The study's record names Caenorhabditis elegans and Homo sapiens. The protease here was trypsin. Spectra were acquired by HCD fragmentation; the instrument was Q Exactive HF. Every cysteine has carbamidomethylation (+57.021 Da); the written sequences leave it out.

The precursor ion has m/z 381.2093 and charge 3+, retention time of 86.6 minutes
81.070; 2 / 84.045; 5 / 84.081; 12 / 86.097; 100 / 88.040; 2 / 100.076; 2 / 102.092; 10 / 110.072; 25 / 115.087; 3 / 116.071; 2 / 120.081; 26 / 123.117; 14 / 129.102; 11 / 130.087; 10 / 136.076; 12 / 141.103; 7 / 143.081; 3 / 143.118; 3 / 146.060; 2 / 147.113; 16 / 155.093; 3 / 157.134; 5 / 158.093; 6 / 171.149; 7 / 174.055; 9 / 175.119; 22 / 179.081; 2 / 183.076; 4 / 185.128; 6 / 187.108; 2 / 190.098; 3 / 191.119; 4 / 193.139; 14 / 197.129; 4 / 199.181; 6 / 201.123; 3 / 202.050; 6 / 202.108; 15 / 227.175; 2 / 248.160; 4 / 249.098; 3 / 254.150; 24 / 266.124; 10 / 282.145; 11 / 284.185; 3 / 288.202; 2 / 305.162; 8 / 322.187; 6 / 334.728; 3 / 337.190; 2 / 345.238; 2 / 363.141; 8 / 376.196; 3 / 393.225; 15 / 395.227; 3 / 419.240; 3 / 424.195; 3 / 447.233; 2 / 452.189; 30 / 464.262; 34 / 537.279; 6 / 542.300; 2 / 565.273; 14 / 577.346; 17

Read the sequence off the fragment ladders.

Taking the precursor at m/z 381.2093 with its charge of 3+, we get a neutral mass of 1140.606 Da.

y series read C-terminus first; origin at water plus a proton (19.018):
y1 175.119: +156.101 = R
y2 322.187: +147.068 = F
y3 393.225: +71.038 = A
y4 464.262: +71.037 = A
y5 577.346: +113.084 = L/I
Taking the last y ion from MH+ leaves 564.27 = an unassigned stretch

Reading from the N-terminal end, the b series starts at a proton (1.007):
b2 266.124: +265.117 = a gap, perhaps H + Q
b(n) 452.189: +186.065 = a gap, perhaps W, or A + D, or E + G
b(n) 565.273: +113.084 = L/I

Putting the steps together: {265.117}{186.065}LLAAFR. This is not a full sequence. L is written for L/I.

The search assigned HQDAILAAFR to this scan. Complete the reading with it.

HQ accounts for the 265.117 gap (calc. 265.117).
DA accounts for the 186.065 gap (calc. 186.064).
Its calculated mass is 1140.604 Da, and the precursor gives 1140.606.

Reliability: 99%
Peak identities: 175.119 is y1 +R; 322.187 is y2 +F; 393.225 is y3 +A; 464.262 is y4 +A; 577.346 is y5 +L; 266.124 is b2 +HQ; 452.189 is b4 +DA; 565.273 is b5 +I; 158.093 is y1-NH3; 305.162 is y2-NH3; 376.196 is y3-NH3; 447.233 is y4-NH3; 249.098 is b2-NH3; 363.141 is b3-H2O; 424.195 is a4; 537.279 is a5; 115.087 is int. AA-CO; 143.081 is int. AA; 157.134 is int. AI-CO; 185.128 is int. AI; 199.181 is int. IL-CO; 227.175 is int. IL; 84.045 is imm(Q-NH3); 86.097 is imm(L/I); 88.040 is imm(D); 110.072 is imm(H); 120.081 is imm(F)